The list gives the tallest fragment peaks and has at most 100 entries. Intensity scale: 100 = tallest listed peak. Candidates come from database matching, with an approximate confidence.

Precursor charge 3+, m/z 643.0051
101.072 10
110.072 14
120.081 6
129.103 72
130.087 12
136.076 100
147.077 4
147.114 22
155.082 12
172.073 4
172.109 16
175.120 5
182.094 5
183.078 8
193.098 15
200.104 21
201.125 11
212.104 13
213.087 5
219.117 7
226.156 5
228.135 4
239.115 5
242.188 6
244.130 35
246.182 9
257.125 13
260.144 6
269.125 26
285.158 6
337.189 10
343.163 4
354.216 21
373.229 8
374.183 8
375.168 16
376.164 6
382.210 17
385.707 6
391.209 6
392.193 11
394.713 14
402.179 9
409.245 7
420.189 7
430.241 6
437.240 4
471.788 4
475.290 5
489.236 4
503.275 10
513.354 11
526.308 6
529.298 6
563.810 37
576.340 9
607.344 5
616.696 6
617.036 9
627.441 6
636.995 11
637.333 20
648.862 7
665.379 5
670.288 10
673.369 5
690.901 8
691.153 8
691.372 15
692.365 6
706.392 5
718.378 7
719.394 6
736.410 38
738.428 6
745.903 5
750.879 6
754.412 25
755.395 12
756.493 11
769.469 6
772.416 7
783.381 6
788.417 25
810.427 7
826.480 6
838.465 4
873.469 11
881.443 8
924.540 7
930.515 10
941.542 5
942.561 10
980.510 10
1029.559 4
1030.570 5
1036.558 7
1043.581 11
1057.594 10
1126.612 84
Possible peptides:
  QAGYPNGLPGVHPMVYVK (almost certain)
Modified residues: none
Intensity explained: 58%
Cleavages seen: 11 of 17
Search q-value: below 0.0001
Source protein: Heme-binding protein A (DEACI_2838, A0A8S0Y3K4)
Protein positions: 387-404
Order not fixed by the main ion series: Q1-A2, P5-N6, G7-L8, G10-V11, P13-V15
Identified fragments:
m/z 147.114: y1
m/z 246.182: y2
m/z 409.245: y3
m/z 736.410: y6
m/z 873.469: y7
m/z 437.240: y7^2
m/z 1029.559: y9
m/z 1126.612: y10
m/z 563.810: y10^2
m/z 648.862: y12^2
m/z 754.412: y14^2
m/z 200.104: b2
m/z 257.125: b3
m/z 420.189: b4
m/z 129.103: y1-H2O
m/z 130.087: y1-NH3
m/z 745.903: y14-NH3^2
m/z 182.094: b2-H2O
m/z 183.078: b2-NH3
m/z 239.115: b3-H2O
m/z 402.179: b4-H2O
m/z 783.381: b8-H2O
m/z 750.879: b15-H2O^2
m/z 101.072: a1
m/z 172.109: a2
m/z 392.193: a4
m/z 636.995: p-H2O^3
m/z 637.333: p-NH3^3
m/z 155.082: PG internal
m/z 172.073: NG internal
m/z 212.104: PN internal
m/z 269.125: PNG internal
m/z 285.158: NGL internal
m/z 375.168: YPN internal
m/z 382.210: PNGL internal
m/z 391.209: PGVH internal
m/z 110.072: imm H
m/z 136.076: imm Y
m/z 1030.570: y9 isotope

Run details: The sample analysed here came from Acididesulfobacillus acetoxydans. Sample conditions: strain: DSM 29876; material: cells; medium: anoxic basal medium with glycerol and yeast extract; time: mid-exponential phase; treatment: sulfate as electron acceptor (20 mM sulfate). The protease used was trypsin. Measured on Orbitrap Exploris 480 (HCD).